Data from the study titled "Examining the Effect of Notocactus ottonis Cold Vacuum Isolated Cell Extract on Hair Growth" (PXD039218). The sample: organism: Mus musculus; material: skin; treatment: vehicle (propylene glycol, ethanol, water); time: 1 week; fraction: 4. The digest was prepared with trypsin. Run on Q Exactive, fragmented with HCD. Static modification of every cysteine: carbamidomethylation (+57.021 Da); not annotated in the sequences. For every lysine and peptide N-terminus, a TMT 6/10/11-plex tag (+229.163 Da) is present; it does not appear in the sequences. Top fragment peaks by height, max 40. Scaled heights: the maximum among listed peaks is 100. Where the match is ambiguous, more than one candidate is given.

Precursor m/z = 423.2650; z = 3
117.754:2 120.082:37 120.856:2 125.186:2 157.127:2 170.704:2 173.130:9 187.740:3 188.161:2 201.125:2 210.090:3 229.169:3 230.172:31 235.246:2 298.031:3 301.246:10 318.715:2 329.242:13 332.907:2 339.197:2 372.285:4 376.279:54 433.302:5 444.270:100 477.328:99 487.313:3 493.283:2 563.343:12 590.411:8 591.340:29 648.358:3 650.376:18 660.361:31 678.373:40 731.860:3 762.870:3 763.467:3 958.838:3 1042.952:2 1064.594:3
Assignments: y1 +K 376.279 | y2 +T 477.328 | y3 +I 590.411 | b1 +V 329.242 | b2 +D 444.270 | b3 +F 591.340 | b4 +S 678.373 | b4-H2O 660.361 | a1 301.246 | a3 563.343 | a4 650.376 | internal SI-CO 173.130 | internal SI 201.125 | F immonium 120.082 | intact tag 230.172
Sequences that fit:
1) VDFSITK (secure)
Modifications: only the fixed ones
Formula: C53[13C]8H100N10[15N]2O16
Explained intensity: 88%
Cleavages seen: 6 of 6
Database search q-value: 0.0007
Source protein: Transformer-2 protein homolog beta (Tra2b, P62996)
Protein positions: 191-197
Precursor neutral mass: 1266.773 Da
Order not fixed by the main ion series: none